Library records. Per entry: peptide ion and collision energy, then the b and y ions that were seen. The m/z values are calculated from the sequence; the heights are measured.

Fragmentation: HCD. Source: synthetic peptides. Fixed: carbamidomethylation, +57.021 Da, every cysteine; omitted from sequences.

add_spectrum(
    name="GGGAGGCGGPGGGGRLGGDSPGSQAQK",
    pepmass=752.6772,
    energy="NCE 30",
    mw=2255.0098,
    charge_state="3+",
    mz_array=[115.0502, 147.1128, 172.0717, 243.1088, 275.1714, 300.1302, 346.2085, 357.1517, 358.1903, 474.2671, 517.1824, 556.7361, 561.2991, 574.2038, 618.3206, 631.2253, 650.8339, 679.3445, 707.8553, 715.3734, 727.8131, 736.3660, 764.8768, 771.3291, 785.2995, 802.4053, 813.4031, 841.9139, 870.4246, 891.8823, 917.4323, 950.4399, 974.4537, 978.9507, 991.4301, 1007.4614, 1031.4752, 1042.9800, 1071.4907, 1144.5593],
    intensity_array=[30, 50, 240, 180, 60, 130, 80, 90, 30, 30, 70, 20, 20, 30, 20, 40, 20, 60, 120, 190, 30, 160, 120, 30, 10, 250, 889, 450, 999, 10, 20, 340, 30, 320, 10, 569, 60, 20, 10, 20],
    ion=["b2", "y1", "b3", "b4", "y2", "b5", "y3", "b6", "y7++", "y4", "b7", "b15++", "y5", "b8", "y6", "b9", "y13++", "y14++", "y15++", "y7", "b19++", "y16++", "y17++", "b20++", "b11", "y8", "y18++", "y19++", "y20++", "b23++", "y9", "y21++", "y10", "y22++", "b25++", "y23++", "y11", "y24++", "y25++", "y12"]
)

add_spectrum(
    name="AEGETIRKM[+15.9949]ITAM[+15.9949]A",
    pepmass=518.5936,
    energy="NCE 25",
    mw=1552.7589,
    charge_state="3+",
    mz_array=[201.0870, 237.0903, 258.1085, 308.1275, 477.2490, 584.3149, 623.8267, 648.8361, 659.3452, 677.3469, 732.8629, 741.8682],
    intensity_array=[330, 50, 30, 10, 10, 40, 30, 30, 70, 999, 90, 190],
    ion=["b2", "y2", "b3", "y3", "y8++", "y10++", "b11++", "y11++", "b12++", "y12++", "b13++", "y13++"]
)

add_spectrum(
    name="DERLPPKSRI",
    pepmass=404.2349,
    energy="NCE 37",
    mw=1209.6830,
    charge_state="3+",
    mz_array=[132.1019, 201.0926, 245.0768, 257.6346, 288.2030, 300.6950, 306.1610, 349.2214, 375.2350, 401.1779, 503.3300, 514.2620, 600.3828, 611.3148, 697.4355],
    intensity_array=[20, 100, 30, 20, 20, 50, 40, 50, 300, 999, 370, 749, 679, 20, 40],
    ion=["y1", "b3++", "b2", "b4++", "y2", "y5++", "b5++", "y6++", "y3", "b3", "y4", "b4", "y5", "b5", "y6"]
)

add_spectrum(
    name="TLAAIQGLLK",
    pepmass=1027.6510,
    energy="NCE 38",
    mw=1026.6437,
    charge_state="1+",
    mz_array=[147.1128, 215.1390, 260.1969, 286.1761, 357.2133, 373.2809, 430.3024, 470.2973, 558.3610, 655.3774, 671.4450],
    intensity_array=[200, 559, 410, 999, 649, 70, 240, 90, 120, 90, 70],
    ion=["y1", "b2", "y2", "b3", "b4", "y3", "y4", "b5", "y5", "b7", "y6"]
)

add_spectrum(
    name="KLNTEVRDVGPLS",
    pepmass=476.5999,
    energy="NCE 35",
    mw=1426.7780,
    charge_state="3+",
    mz_array=[106.0499, 219.1339, 242.1863, 478.7616, 528.2958, 556.8066, 586.3195, 605.3329, 661.8750, 956.5160, 1112.6058],
    intensity_array=[270, 10, 30, 120, 60, 999, 10, 110, 40, 10, 50],
    ion=["y1", "y2", "b2", "b8++", "b9++", "b10++", "b5", "b11++", "b12++", "b8", "b10"]
)

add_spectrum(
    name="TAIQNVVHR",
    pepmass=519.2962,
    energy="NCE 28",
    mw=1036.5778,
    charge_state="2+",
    mz_array=[173.0921, 175.1190, 286.1761, 312.1779, 376.7117, 411.2463, 414.2347, 433.2538, 468.7723, 510.3147, 528.2776, 624.3576, 627.3461, 726.4145, 752.4162, 863.4734, 865.5002, 936.5374],
    intensity_array=[410, 190, 160, 250, 160, 330, 50, 729, 200, 220, 40, 699, 70, 20, 999, 70, 410, 20],
    ion=["b2", "y1", "b3", "y2", "y6++", "y3", "b4", "y7++", "y8++", "y4", "b5", "y5", "b6", "b7", "y6", "b8", "y7", "y8"]
)

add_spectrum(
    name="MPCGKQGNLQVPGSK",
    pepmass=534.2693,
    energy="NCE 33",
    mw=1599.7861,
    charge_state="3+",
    mz_array=[147.1128, 194.6132, 229.1005, 234.1448, 291.1663, 364.7187, 380.1674, 388.2191, 389.1312, 446.1526, 487.2875, 493.7310, 557.7603, 574.2476, 578.3276, 606.8384, 615.3461, 686.8537, 728.4301, 735.3801, 759.3276, 842.4730, 873.3705, 899.4945, 1027.5531, 1212.6696],
    intensity_array=[70, 10, 30, 60, 60, 10, 10, 999, 50, 20, 210, 10, 20, 10, 30, 110, 120, 250, 70, 370, 20, 20, 10, 70, 40, 20],
    ion=["y1", "y4++", "b2", "y2", "y3", "y7++", "b7++", "y4", "b3", "b4", "y5", "b9++", "b10++", "b5", "y11++", "y12++", "y6", "y13++", "y7", "y14++", "b7", "y8", "b8", "y9", "y10", "y12"]
)

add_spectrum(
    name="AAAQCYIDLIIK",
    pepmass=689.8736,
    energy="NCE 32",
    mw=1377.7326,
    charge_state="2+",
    mz_array=[143.0815, 147.1128, 214.1186, 260.1969, 342.1772, 373.2809, 439.2733, 486.3650, 502.2079, 519.2886, 583.3179, 601.3920, 618.8365, 714.4760, 877.5393, 893.3822, 1006.4662, 1037.5699, 1165.6285, 1236.6656],
    intensity_array=[969, 370, 380, 500, 100, 260, 20, 370, 80, 120, 50, 500, 30, 490, 639, 30, 30, 999, 150, 110],
    ion=["b2", "y1", "b3", "y2", "b4", "y3", "y7++", "y4", "b5", "y8++", "y9++", "y5", "y10++", "y6", "y7", "b8", "b9", "y8", "y9", "y10"]
)

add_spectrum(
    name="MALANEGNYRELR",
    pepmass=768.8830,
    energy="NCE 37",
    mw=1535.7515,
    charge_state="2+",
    mz_array=[175.1190, 203.0849, 288.2030, 316.1689, 387.2061, 417.2456, 425.7301, 454.2408, 518.7621, 575.7836, 611.3022, 667.8442, 703.3628, 907.4744, 1036.5171, 1120.5204, 1221.5970, 1249.5630, 1334.6812, 1362.6471],
    intensity_array=[659, 999, 939, 519, 40, 160, 30, 410, 90, 50, 140, 140, 130, 150, 30, 130, 400, 240, 180, 40],
    ion=["y1", "b2", "y2", "b3", "b4", "y3", "y6++", "y7++", "y8++", "y9++", "y10++", "y11++", "y12++", "y7", "y8", "b10", "y10", "b11", "y11", "b12"]
)

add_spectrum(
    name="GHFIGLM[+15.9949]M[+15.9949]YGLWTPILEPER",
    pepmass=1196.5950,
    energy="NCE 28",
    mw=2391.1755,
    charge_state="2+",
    mz_array=[175.1190, 195.0876, 342.1561, 401.2143, 455.2401, 512.2616, 530.2569, 625.3456, 643.3409, 772.3810, 853.4778, 875.4282, 884.4258, 919.4164, 954.5255, 969.4786, 1026.0206, 1082.4797, 1099.5548, 1139.5012, 1140.6047, 1168.0844, 1252.5853, 1253.6888, 1310.7103, 1438.6647, 1473.7737, 1539.7123, 1620.8091, 1767.8445, 1937.9500, 1991.9758],
    intensity_array=[90, 350, 959, 909, 430, 220, 350, 390, 250, 220, 999, 20, 20, 110, 659, 20, 80, 170, 270, 60, 460, 30, 150, 140, 400, 160, 140, 170, 80, 60, 60, 30],
    ion=["y1", "b2", "b3", "y3", "b4", "b5", "y4", "b6", "y5", "b7", "y7", "b15++", "y14++", "b8", "y8", "y16++", "y17++", "b9", "y18++", "b10", "y9", "y19++", "b11", "y10", "y11", "b12", "y12", "b13", "y13", "y14", "y16", "b17"]
)